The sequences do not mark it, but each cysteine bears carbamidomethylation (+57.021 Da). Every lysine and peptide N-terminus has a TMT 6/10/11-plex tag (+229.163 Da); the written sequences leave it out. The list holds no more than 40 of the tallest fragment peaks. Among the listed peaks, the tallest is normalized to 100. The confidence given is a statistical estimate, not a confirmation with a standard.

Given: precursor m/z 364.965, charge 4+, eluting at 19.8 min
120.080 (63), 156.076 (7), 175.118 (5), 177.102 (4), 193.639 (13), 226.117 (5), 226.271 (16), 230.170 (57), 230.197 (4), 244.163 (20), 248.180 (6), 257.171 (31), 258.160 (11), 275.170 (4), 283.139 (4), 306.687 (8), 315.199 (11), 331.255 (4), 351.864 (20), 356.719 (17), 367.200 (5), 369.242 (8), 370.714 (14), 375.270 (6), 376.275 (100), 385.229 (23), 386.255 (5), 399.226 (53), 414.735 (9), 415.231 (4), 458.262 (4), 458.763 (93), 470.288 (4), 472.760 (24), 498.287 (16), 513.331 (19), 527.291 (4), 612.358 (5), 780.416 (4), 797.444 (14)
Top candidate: REPQGFHK
Match confidence: 0.99
Mods: only the fixed ones; Elemental formula: C60[13C]8H107N17[15N]2O16; Calculated mass: 1455.8352 Da; Explained intensity: 63%
Annotated peaks: 376.275 is y(1); 513.331 is y(2); 257.171 is y(2) 2+; 193.639 is b(1) 2+; 258.160 is b(2) 2+; 612.358 is b(3); 306.687 is b(3) 2+; 370.714 is b(4) 2+; 797.444 is b(5); 399.226 is b(5) 2+; 472.760 is b(6) 2+; 414.735 is y(5)-NH3 2+; 527.291 is y(7)-H2O 2+; 498.287 is b(2)-NH3; 780.416 is b(5)-NH3; 226.117 is internal PQ; 283.139 is internal PQG; 120.080 is Imm-F; 230.170 is intact tag

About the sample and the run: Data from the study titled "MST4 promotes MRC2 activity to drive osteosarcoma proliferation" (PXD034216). Sample: Homo sapiens. Recorded for this sample: strain: SaOS-2; material: osteosarcoma cells; tmt mix: MST4 overexpression and empty vector control, three replicates each. Digestion of the proteins employed trypsin. The spectra come from Orbitrap Fusion, and fragmentation was by HCD.